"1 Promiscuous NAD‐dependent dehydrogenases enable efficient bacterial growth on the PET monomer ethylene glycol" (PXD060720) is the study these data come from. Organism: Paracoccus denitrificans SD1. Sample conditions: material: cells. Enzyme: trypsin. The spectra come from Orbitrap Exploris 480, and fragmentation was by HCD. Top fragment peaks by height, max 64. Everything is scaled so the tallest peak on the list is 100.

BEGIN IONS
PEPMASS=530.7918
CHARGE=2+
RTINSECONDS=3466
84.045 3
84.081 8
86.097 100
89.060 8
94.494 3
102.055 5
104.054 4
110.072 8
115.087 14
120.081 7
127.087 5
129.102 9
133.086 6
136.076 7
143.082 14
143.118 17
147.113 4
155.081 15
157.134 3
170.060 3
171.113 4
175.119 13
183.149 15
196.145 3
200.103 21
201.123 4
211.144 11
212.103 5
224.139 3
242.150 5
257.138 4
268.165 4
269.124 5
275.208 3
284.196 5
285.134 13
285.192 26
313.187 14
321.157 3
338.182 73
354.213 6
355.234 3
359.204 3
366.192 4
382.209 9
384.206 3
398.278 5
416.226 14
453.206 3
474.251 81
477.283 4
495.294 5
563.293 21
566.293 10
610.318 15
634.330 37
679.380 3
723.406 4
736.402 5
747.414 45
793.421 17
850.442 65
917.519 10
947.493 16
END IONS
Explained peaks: 175.119 is y1 +R | 338.182 is y2 +Y | 453.206 is y3 +D | 566.293 is y4 +L | 679.380 is y5 +L | 736.402 is y6 +G | 793.421 is y7 +G | 850.442 is y8 +G | 947.493 is y9 +P | 474.251 is y9 2+ | 211.144 is b2 +LP | 268.165 is b3 +G | 382.209 is b5 +GG | 495.294 is b6 +L | 723.406 is b8 +LD | 321.157 is y2-NH3 | 477.283 is b6-H2O | 183.149 is a2 | 354.213 is a5 | 127.087 is PG-CO internal | 143.118 is GL-CO internal | 155.081 is PG internal | 171.113 is GL internal | 212.103 is PGG internal | 269.124 is PGGG internal | 284.196 is GLL internal | 86.097 is imm. L/I | 136.076 is imm. Y
Likeliest peptide: LPGGGLLDYR - 99%
Calculated mass: 1059.5713 Da | Error: -2.1 ppm | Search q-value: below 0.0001
Likely interfering peptide: AAGILAFGPSR (2+), giving 143.082 is b2 | 200.103 is b3 | 313.187 is b4 | 359.204 is y3 | 416.226 is y4 | 563.293 is y5 | 634.330 is y6 | 747.414 is y7 | 917.519 is y9